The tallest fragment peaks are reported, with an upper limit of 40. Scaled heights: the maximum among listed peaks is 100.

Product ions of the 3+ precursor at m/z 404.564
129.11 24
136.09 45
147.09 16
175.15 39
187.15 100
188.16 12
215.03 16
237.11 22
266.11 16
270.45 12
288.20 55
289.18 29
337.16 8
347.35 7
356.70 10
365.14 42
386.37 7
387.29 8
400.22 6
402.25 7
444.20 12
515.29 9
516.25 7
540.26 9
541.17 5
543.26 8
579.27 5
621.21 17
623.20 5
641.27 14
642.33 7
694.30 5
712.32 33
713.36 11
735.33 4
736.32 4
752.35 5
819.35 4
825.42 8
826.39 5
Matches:
* TLATIATHDLR 99%
Mods: none
Molecular formula: C52H90N16O17
Monoisotopic mass: 1210.6670 Da
Share of listed intensity explained: 50%
Backbone bonds with an ion: 7 of 10
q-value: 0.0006
Organism: Xenopus laevis
Observed mass: 1210.670 Da
Order not shown by the fragments: T1-L2, A3-T4, H8-D9
Peak annotations:
mz,ion
187.15,a2
288.20,y2
175.15,y1
712.32,y6
215.03,b2
641.27,y5
713.36,y6 isotope
356.70,y6 2+
540.26,y4
337.16,b7 2+
387.29,b4
825.42,y7
642.33,y5 isotope
826.39,y7 isotope
694.30,y6-H2O

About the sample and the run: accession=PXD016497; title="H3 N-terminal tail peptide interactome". Derived from Xenopus laevis. Conditions of this sample: material: egg extract; extract: biotinylated H3.3 N-terminal tail peptide pull-down, streptavidin beads. The sample was digested using trypsin. Spectra were recorded on Orbitrap Fusion using HCD fragmentation. MS2 resolution: low (0.5 m/z tolerance).